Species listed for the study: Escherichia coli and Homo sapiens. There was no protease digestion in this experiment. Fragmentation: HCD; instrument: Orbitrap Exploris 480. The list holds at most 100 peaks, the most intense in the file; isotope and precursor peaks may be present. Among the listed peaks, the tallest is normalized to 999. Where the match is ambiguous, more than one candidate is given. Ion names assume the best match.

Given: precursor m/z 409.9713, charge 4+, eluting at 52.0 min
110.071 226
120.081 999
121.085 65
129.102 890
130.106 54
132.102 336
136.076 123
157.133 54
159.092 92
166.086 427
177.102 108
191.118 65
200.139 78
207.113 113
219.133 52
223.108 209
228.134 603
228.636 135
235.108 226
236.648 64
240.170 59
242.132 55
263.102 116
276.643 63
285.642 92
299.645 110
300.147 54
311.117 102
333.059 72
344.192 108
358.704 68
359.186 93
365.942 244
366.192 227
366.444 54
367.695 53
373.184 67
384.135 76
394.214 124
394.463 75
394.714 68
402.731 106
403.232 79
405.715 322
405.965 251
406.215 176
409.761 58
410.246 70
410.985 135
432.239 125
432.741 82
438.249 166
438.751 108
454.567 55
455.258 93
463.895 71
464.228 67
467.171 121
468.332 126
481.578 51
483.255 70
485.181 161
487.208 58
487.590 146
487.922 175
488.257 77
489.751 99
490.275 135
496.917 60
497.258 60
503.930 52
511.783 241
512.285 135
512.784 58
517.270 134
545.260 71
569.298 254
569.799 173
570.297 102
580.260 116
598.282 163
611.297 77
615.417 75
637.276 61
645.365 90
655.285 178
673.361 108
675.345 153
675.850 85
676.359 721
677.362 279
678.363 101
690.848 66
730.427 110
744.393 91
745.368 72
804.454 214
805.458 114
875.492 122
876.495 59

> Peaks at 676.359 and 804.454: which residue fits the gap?
Peak-to-peak difference 128.095; matches lysine (K), residue mass 128.095.

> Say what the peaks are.
ion	m/z
F immonium	120.081
b(2)(2+)	129.102
y(5)	676.359
y(1)	132.102
precursor-17(4+)	405.715
y(5) M+1	677.362
y(9)(2+)	569.298
precursor-17(4+) M+1	405.965
y(8)(2+)	511.783
DF-28 internal	235.108
y(6)	804.454
precursor-17(4+) M+2	406.215
y(9)(2+) M+1	569.799
y(7)(2+)	438.249
b(6)-17	598.282
y(8)(2+) M+1	512.285
y(6)-17(2+)	394.214
y(7)	875.492
DF internal	263.102
y(6) M+1	805.458
b(6)-17(2+)	299.645
y(7)(2+) M+1	438.751
y(6)(2+)	402.731
y(9)(2+) M+2	570.297
y(5) M+2	678.363
RCV internal	359.186
W immonium	159.092
y(6)(2+) M+1	403.232
AK internal	200.139
b(5)-17	483.255
y(6)-17(2+) M+1	394.714
F immonium M+1	121.085
y(7) M+1	876.495
b(2)-17	240.170
y(8)(2+) M+2	512.784
b(5)-17(2+)	242.132
b(6)-17(2+) M+1	300.147

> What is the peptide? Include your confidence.
KKDGADFAKWRCVL (99%)